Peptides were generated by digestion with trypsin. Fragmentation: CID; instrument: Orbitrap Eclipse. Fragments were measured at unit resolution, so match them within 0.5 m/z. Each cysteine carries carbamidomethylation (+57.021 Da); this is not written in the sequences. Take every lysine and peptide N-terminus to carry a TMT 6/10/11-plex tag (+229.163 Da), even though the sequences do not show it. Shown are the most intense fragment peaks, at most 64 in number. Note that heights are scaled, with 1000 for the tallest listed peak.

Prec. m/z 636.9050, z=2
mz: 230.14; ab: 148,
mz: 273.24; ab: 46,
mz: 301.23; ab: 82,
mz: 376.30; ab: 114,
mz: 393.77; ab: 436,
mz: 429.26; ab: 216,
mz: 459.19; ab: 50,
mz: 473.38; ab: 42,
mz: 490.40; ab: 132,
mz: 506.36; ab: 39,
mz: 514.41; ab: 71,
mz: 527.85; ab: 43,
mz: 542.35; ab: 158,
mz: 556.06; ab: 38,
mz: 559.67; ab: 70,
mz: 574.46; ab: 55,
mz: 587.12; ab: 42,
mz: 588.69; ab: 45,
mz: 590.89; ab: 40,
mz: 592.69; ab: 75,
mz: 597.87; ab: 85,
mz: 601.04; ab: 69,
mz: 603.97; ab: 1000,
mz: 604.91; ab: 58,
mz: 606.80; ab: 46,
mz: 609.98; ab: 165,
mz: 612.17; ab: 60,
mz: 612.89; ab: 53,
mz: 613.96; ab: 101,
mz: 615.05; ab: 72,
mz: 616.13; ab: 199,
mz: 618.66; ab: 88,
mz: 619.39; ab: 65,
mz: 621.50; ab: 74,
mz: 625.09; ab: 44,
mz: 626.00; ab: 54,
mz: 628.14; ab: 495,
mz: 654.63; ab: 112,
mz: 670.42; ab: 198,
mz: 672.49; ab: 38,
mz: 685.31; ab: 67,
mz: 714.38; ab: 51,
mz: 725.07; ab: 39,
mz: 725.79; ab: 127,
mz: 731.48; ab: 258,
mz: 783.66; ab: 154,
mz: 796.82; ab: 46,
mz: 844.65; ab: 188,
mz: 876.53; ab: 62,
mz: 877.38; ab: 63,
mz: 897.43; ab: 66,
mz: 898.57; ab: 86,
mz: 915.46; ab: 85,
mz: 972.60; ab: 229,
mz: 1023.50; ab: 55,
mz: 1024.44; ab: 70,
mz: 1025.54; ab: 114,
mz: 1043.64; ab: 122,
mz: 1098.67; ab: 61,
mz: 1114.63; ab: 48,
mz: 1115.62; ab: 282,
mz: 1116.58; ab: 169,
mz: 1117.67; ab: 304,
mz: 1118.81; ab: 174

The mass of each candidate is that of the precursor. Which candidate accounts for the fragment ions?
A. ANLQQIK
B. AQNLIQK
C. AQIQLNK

Selected: C, AQIQLNK.

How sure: 0.99
Peak annotations: [(273.24, "a1"), (301.23, "b1"), (376.30, "y1"), (429.26, "b2"), (473.38, "y2-17"), (490.40, "y2"), (514.41, "a3"), (542.35, "b3"), (628.14, "precursor-18^2+"), (670.42, "b4"), (714.38, "y4-17"), (731.48, "y4"), (783.66, "b5"), (844.65, "y5"), (897.43, "b6"), (972.60, "y6")]